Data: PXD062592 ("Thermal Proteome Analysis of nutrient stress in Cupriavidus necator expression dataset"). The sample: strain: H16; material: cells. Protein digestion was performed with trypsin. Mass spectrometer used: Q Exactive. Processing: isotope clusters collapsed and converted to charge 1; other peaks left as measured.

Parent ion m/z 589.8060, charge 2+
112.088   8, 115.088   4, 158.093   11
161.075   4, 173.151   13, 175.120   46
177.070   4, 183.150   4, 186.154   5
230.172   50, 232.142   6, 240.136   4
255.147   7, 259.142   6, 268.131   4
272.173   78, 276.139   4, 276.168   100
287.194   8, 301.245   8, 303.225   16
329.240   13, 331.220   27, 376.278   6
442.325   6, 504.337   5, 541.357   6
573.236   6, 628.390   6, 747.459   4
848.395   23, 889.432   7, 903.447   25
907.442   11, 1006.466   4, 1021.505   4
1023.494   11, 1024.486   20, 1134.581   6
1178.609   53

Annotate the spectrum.
175.120: y1 +R
276.168: y2 +T
848.395: y7
331.220: b1 +(tmt)-T
541.357: b3 +PL
628.390: b4 +S
903.447: b6 +C(cam)D
158.093: y1-NH3
259.142: y2-NH3
303.225: a1
1178.609: p
573.236: int(PLSC(cam)D)
112.088: immonium R-NH3
230.172: cleaved tag

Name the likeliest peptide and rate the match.
(tmt)-TPLSC(cam)DTR
Match confidence: 99%
Competing matches: none

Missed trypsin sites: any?
No missed sites.